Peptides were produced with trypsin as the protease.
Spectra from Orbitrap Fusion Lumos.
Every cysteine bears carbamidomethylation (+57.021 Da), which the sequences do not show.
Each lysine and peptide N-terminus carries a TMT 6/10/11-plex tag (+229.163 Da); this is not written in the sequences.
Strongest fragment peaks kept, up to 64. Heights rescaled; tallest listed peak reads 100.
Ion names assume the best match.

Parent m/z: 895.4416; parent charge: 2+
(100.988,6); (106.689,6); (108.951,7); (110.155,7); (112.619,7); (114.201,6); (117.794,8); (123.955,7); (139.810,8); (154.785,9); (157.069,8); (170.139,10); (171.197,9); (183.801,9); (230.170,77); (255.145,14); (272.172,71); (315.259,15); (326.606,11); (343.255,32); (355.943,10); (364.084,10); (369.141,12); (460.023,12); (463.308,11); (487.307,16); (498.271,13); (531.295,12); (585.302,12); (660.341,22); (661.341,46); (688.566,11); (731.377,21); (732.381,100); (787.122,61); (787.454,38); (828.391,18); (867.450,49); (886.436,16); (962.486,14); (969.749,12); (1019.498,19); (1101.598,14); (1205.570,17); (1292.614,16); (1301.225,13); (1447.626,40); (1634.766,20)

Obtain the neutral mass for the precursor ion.
The expression (m/z − 1.00728) × 2 evaluates to 1788.869 Da.

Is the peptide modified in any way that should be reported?
Modifications to report: none.

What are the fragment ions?
272.17 y2 +PR, 498.27 y4 +PE, 585.30 y5 +S, 828.39 y7 +GW, 1447.63 y12, 343.26 b1 +I, 962.49 b6, 1019.50 b7 +G, 1205.57 b8 +W, 1292.61 b9 +S, 255.15 y2-NH3, 315.26 a1, 886.44 parent-H2O^2, 230.17 intact tag

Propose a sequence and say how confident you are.
* ITCTQEGWSPEPR | firm, 99%

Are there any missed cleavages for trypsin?
None.